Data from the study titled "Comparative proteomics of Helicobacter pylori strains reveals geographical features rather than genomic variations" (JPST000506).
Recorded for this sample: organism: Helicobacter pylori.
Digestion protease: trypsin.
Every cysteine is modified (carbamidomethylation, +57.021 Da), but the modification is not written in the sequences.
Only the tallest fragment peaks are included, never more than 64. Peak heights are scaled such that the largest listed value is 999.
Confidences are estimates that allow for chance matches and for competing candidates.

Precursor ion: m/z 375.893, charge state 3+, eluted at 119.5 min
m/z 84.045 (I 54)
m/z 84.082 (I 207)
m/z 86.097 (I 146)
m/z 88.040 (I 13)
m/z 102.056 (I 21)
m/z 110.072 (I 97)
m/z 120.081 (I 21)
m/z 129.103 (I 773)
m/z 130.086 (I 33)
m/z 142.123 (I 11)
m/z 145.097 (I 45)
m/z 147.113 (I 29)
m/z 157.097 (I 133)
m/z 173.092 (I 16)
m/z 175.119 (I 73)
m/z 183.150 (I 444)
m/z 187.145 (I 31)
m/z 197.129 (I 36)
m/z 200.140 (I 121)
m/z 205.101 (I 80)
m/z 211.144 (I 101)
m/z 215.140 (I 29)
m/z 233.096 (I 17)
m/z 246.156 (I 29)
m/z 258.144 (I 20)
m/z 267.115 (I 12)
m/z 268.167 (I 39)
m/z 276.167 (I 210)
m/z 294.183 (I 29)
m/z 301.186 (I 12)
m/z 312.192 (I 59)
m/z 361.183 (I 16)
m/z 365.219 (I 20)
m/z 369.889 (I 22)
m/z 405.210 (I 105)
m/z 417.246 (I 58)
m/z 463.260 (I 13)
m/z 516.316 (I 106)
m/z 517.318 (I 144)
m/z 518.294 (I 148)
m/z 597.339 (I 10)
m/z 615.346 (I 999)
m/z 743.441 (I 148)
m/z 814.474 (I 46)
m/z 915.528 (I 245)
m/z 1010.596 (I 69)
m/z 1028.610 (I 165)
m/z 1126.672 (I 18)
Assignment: PLTAKPLETR
Confidence: confident, 99%
Mods: none | Elemental formula: C50H88N14O15 | Theoretical neutral mass: 1124.6554 Da | Protein: Large ribosomal subunit protein uL16 (rplP, P56041) | Location: 73-82 | Protein's organism: Helicobacter pylori | Neutral mass: 1124.657 Da | Order not shown by the fragments: none
Interpreted peaks: 84.045 -> imm(E-H2O) | 84.082 -> imm(K-NH3) | 86.097 -> imm(L/I) | 102.056 -> imm(E) | 145.097 -> TA-CO internal | 173.092 -> TA internal | 175.119 -> y1 | 183.150 -> a2 | 187.145 -> LT-CO internal | 197.129 -> LT-H2O internal | 200.140 -> AK internal | 211.144 -> b2 | 215.140 -> LT internal | 276.167 -> y2 | 294.183 -> b3-H2O | 301.186 -> TAK internal | 312.192 -> b3 | 365.219 -> b4-H2O | 369.889 -> parent-H2O+++ | 405.210 -> y3 | 417.246 -> b8-NH3++ | 518.294 -> y4 | 597.339 -> y5-H2O | 615.346 -> y5 | 743.441 -> y6 | 814.474 -> y7 | 915.528 -> y8 | 1010.596 -> y9-H2O | 1028.610 -> y9